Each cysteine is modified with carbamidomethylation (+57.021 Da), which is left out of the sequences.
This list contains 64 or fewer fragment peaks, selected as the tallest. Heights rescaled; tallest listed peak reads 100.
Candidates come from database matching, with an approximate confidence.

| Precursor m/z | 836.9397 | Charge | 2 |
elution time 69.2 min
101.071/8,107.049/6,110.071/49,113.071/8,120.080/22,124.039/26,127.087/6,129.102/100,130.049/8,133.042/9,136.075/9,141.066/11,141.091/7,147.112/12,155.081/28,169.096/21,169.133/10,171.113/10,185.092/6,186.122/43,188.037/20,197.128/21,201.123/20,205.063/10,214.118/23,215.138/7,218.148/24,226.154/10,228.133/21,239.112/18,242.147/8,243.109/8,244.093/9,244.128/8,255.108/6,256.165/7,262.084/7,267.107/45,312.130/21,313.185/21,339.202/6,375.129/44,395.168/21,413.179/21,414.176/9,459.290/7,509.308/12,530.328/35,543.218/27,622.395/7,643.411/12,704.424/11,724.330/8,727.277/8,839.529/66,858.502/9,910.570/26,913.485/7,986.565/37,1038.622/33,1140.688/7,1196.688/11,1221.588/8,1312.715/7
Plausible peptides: {"GM(ox)GGGTGTGAAPVIAQIAK": "very high"}
Molecular formula: C70H121N21O24S
Matched intensity: 41%
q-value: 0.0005
Neutral mass: 1671.865 Da
Cleavage: one end was not made by the enzyme
Fragment matches: y1 at 147.11 | y2 at 218.15 | y4 at 459.29 | y5 at 530.33 | y6 at 643.41 | y8 at 839.53 | y9 at 910.57 | y11 at 1038.62 | y13 at 1196.69 | b2 at 205.06 | b3 at 262.08 | y1-H2O at 129.10 | y2-NH3 at 201.12 | b2-CH4SO at 141.07 | b4-CH4SO at 255.11 | b5-CH4SO at 312.13 | b6-CH4SO at 413.18 | internal IAQ at 313.19 | internal AAPV at 339.20 | internal PVIAQ at 509.31 | imm(Q) at 101.07

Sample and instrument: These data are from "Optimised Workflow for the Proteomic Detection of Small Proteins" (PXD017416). The sample was obtained from Bacillus subtilis subsp. subtilis str. 168. The sample: strain: 168 trp+; material: cells (intracellular proteins); extract: Lys-C digest; method: Q Exactive, HCD. Precursors were fragmented using HCD.